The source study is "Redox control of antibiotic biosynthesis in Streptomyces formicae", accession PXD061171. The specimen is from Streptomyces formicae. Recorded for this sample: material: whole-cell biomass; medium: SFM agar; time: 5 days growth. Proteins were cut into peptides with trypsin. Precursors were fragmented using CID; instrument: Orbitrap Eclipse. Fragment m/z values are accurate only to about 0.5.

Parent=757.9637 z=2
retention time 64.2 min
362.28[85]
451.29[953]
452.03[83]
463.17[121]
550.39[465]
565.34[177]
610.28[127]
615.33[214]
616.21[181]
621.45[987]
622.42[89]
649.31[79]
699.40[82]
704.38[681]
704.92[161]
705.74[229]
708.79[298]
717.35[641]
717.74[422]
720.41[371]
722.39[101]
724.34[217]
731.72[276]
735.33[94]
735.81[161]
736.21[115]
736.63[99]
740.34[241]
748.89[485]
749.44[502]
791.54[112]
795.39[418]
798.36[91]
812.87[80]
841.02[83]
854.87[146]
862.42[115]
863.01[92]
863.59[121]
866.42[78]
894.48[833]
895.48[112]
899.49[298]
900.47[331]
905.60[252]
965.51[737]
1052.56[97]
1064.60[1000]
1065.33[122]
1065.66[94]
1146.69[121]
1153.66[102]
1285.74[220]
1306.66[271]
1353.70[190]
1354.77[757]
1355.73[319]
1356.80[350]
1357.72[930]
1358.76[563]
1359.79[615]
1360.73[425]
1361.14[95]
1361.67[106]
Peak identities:
451.29: y1
550.39: y2
621.45: y3
720.41: y4
791.54: y5
905.60: y6
1052.56: y7
1153.66: y8
362.28: b1
463.17: b2
610.28: b3
724.34: b4
795.39: b5
894.48: b6
965.51: b7
1064.60: b8
866.42: a6
748.89: precursor-18^2
622.42: y3 isotope
895.48: b6 isotope
Candidate: (tmtpro)-GTFNAVAVK(tmtpro)
Reliability: 0.99
Modified residues: a TMTpro tag on the N-terminus and a TMTpro tag on K9
Mass error: +1.0 ppm
Residues the ladder does not order: none